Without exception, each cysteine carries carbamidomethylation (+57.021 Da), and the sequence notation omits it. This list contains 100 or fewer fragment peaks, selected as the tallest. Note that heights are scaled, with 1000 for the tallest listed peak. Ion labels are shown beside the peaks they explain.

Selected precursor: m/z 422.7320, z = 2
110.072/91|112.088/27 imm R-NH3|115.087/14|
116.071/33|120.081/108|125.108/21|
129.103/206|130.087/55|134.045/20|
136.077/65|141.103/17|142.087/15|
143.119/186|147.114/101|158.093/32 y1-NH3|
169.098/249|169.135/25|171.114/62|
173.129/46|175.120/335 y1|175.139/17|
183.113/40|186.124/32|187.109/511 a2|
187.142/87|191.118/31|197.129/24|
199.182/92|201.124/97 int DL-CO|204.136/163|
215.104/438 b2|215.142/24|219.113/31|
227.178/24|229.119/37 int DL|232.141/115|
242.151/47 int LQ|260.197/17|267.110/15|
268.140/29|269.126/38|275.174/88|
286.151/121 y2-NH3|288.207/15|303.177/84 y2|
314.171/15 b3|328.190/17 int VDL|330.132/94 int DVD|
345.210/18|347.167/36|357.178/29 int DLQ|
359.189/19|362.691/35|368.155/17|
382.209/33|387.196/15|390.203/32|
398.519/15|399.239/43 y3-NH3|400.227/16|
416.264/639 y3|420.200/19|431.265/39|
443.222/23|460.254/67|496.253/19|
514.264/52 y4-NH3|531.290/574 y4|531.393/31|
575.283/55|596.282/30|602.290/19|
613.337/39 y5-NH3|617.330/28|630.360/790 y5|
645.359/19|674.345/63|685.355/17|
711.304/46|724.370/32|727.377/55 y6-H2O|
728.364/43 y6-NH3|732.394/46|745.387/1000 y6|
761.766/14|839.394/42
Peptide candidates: {"VDVDLQR": "99%"}
Molecular formula: C35H61N11O13
Calculated monoisotopic mass: 843.4450 Da
Matched intensity: 63%
From protein: Triacylglycerol hydrolase DDHD2 (DDHD2, O94830)
Protein positions: 281-287
Species: Homo sapiens
Precursor neutral mass: 843.449 Da
Residues the ladder does not order: none

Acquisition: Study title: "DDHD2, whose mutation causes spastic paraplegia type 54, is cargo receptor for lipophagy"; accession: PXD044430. Species sampled: Homo sapiens. Sample conditions: strain: 293T; material: cell lysate; genotype: FLAG-DDHD2 overexpression; treatment: oleic acid; extract: anti-FLAG immunoprecipitation. Digestion enzyme: trypsin. Peptides were fragmented with HCD and the spectra were recorded on Orbitrap Fusion Lumos.